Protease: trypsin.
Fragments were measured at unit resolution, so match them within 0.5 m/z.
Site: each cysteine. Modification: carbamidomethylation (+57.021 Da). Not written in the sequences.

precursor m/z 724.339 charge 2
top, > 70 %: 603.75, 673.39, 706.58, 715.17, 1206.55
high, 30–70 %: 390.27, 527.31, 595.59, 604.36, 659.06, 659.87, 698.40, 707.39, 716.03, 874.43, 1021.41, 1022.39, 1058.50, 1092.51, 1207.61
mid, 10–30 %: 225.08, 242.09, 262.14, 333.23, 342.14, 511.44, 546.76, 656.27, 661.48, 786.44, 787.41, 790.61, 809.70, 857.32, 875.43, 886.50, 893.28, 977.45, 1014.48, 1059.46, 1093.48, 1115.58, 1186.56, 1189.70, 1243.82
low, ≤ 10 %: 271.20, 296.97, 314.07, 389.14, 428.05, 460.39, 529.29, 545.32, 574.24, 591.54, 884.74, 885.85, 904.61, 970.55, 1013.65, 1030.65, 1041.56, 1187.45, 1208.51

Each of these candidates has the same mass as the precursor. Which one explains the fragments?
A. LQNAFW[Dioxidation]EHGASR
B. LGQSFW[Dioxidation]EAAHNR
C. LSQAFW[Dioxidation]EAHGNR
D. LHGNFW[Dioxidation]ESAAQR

Answer: A

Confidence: probable
Peak assignments: y2 = 262.14, y3 = 333.23, y4 = 390.27, y5 = 527.31, y6 = 656.27, y7 = 874.43, y8 = 1021.41, y8^2+ = 511.44, y9 = 1092.51, y9^2+ = 546.76, y10 = 1206.55, y10^2+ = 603.75, b2 = 242.09, b5 = 574.24, b8 = 1058.50, b9 = 1115.58, b10 = 1186.56, y7-NH3 = 857.32, b2-NH3 = 225.08, b8-NH3 = 1041.56, parent-H2O^2+ = 715.17, y7 iso1 = 875.43, y8 iso1 = 1022.39, b8 iso1 = 1059.46, y9 iso1 = 1093.48, b10 iso1 = 1187.45, y10 iso1 = 1207.61